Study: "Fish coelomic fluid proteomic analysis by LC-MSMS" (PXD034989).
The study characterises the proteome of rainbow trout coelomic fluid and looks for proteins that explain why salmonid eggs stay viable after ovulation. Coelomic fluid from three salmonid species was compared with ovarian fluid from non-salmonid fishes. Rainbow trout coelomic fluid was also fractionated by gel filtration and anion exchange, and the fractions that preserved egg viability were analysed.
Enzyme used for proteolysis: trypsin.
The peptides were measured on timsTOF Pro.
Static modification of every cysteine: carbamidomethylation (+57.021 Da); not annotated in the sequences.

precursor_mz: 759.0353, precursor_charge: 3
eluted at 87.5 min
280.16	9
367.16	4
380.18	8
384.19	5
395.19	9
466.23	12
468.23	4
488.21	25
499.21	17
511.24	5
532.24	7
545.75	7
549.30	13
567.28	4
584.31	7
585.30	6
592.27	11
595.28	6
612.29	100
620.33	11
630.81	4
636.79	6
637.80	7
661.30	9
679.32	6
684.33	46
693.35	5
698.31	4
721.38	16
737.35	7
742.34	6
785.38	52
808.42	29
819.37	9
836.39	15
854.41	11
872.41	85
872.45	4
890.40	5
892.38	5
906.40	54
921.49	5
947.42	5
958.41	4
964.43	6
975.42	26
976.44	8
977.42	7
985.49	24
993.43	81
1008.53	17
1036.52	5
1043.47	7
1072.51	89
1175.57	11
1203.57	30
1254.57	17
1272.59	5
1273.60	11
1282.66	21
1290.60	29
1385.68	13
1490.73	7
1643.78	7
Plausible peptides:
#1 TPDANIFM(ox)SPISISTAFAM(ox)TK (confident)
Modifications: oxidation on M8 and oxidation on M19
Formula: C100H159N23O33S2
Error: -3.1 ppm
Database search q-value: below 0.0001
From protein: Antithrombin-III (serpinc1, A0A8D0D527)
Measured neutral mass: 2274.084 Da
Stretches of unproven order: T1-N5, F7-M8, P10-I11, A16-F17, M19-K21
Matched peaks: 367.16: b_4-H2O; 384.19: y_7-H2O++; 395.19: y_3; 466.23: y_4; 499.21: b_5; 549.30: y_5-CH4SO; 584.31: y_11-H2O++; 595.28: y_5-H2O; 612.29: b_6; 620.33: y_6-CH4SO; 684.33: y_6; 721.38: y_7-CH4SO; 785.38: y_7; 808.42: y_8-CH4SO; 854.41: y_8-H2O; 872.41: y_8; 906.40: b_8; 921.49: y_9-CH4SO; 975.42: b_9-H2O; 985.49: y_9; 993.43: b_9; 1008.53: y_10-CH4SO; 1175.57: a_11; 1203.57: b_11; 1272.59: b_12-H2O; 1282.66: y_12; 1290.60: b_12